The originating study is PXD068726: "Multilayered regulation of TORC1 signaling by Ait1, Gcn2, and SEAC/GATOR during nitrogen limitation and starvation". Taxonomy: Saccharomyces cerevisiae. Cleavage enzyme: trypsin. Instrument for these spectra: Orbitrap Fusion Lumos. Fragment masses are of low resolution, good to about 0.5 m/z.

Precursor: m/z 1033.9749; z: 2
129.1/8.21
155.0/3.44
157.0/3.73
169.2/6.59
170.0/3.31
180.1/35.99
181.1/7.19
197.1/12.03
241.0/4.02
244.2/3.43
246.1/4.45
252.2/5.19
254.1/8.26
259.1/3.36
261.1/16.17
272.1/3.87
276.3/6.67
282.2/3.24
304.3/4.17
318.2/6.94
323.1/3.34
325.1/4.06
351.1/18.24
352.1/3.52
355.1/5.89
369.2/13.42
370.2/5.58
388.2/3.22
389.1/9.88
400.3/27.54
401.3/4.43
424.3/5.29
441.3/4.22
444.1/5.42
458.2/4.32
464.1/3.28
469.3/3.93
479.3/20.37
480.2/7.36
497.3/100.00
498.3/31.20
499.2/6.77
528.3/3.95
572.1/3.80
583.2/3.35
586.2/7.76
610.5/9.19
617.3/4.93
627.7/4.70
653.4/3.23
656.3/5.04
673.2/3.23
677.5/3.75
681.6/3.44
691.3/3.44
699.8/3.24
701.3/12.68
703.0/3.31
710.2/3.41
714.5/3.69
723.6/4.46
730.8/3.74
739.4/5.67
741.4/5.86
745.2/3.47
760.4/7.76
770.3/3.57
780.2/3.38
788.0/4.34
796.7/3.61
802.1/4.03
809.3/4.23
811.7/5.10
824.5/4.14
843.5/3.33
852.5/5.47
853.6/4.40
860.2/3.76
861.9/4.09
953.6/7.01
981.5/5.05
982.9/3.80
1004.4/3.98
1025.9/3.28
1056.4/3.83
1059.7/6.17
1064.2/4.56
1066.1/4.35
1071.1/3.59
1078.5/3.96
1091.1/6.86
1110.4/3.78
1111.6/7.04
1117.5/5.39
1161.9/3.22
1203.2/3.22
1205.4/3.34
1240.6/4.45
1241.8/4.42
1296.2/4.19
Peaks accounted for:
m/z 246.1: y2+
m/z 400.3: y4+
m/z 497.3: y5+
m/z 610.5: y6+
m/z 739.4: y7+
m/z 852.5: y8+
m/z 981.5: y9+
m/z 261.1: b2+
m/z 318.2: b3+
m/z 129.1: y1-H2O+
m/z 479.3: y5-H2O+
m/z 1117.5: b10-H3PO4+
m/z 389.1: a4+
m/z 401.3: y4+ isotope
m/z 498.3: y5+ isotope
Peptide: LM[Oxidation]GVDS[Phospho]EEEEIELPPGVK (very high, 99%)
Modifications: oxidation on M2 and phosphorylation on S6
Elemental formula: C85H140N19O36PS
Intensity explained: 37%
Bonds covered: 9 of 17
Protein: Vacuolar transporter chaperone complex subunit 2 (VTC2, P43585)
Species: Saccharomyces cerevisiae
Measured neutral mass: 2065.935 Da
Order taken from the database: L1-M2, V4-E9, P15-G16, V17-K18